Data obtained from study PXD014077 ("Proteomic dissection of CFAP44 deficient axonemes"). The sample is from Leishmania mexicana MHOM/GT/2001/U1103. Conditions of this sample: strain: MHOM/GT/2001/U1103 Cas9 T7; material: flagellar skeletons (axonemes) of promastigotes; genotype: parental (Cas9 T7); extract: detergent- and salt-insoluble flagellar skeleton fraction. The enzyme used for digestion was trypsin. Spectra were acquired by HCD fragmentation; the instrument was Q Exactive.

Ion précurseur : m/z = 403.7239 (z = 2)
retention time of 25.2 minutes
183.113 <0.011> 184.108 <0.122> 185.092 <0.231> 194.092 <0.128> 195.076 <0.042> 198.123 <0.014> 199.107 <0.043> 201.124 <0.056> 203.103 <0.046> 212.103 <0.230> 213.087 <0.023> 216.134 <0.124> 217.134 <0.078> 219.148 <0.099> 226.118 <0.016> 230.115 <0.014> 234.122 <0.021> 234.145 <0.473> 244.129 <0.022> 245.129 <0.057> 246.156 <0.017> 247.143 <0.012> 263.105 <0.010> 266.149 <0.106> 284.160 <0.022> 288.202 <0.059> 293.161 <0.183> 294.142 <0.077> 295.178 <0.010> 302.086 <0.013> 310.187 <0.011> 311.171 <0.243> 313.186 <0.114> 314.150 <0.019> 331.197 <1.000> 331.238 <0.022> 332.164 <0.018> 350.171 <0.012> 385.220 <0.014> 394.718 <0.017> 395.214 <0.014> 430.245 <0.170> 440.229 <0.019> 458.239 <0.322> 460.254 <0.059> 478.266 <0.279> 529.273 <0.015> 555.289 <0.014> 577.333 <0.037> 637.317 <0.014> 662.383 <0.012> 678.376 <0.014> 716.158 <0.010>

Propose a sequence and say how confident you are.
QTVFPSK
Estimated confidence: 99%
Could also be: none close

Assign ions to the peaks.
234.145 -> y2, 331.197 -> y3, 478.266 -> y4, 577.333 -> y5, 678.376 -> y6, 230.115 -> b2, 216.134 -> y2-H2O, 313.186 -> y3-H2O, 460.254 -> y4-H2O, 212.103 -> b2-H2O, 213.087 -> b2-NH3, 311.171 -> b3-H2O, 458.239 -> b4-H2O, 555.289 -> b5-H2O, 394.718 -> precursor-H2O^2, 395.214 -> precursor-NH3^2, 183.113 -> int(TV-H2O), 185.092 -> int(PS), 201.124 -> int(TV), 217.134 -> int(FP-CO), 219.148 -> int(VF-CO), 245.129 -> int(FP), 247.143 -> int(VF)

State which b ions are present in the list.
b2.